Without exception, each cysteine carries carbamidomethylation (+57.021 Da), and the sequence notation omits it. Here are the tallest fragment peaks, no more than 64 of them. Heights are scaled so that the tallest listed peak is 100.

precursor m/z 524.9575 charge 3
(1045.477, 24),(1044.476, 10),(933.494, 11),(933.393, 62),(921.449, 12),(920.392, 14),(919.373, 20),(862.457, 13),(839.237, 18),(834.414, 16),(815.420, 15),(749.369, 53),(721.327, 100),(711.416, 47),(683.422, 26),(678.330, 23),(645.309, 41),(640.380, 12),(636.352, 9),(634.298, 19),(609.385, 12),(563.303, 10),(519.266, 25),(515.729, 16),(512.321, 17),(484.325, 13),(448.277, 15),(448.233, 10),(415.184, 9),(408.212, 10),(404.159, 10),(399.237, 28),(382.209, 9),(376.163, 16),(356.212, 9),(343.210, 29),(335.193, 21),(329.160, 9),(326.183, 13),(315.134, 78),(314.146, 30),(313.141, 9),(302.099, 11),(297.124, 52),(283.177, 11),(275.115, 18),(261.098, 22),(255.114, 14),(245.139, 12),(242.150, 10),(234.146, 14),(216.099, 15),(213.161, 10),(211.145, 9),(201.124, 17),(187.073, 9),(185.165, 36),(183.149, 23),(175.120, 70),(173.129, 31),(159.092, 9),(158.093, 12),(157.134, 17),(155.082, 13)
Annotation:
ion	m/z
y2+ +SK	234.15
y3+ +T	335.19
y4+ +I	448.28
y5+ +D	563.30
y6+ +D	678.33
y7+ +A	749.37
y8+ +I	862.46
y9+ +A	933.49
b3+ +RLE	399.24
b4+ +I	512.32
b5+ +Q	640.38
b6+ +A	711.42
b6++	356.21
b3-NH3+	382.21
a4+	484.33
a6+	683.42
internal ADD	302.10
internal IADD	415.18
First choice: RLEIQAIADDITSK
Certainty: very strong, 99%
Other contenders: none found
Elemental formula: C67H117N19O24 | Theoretical neutral mass: 1571.8519 Da | Matched intensity: 25% | Bonds covered: 10 of 13 | Organism: Chlamydomonas reinhardtii | Precursor neutral mass: 1571.851 Da | Termini: one end was not made by the enzyme | Stretches of unproven order: R1-E3, S13-K14

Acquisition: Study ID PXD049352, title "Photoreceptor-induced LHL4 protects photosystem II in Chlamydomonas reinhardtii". In terms of species, the sample is from Chlamydomonas reinhardtii. Proteolysis: trypsin. Which instrument? Orbitrap Exploris 480.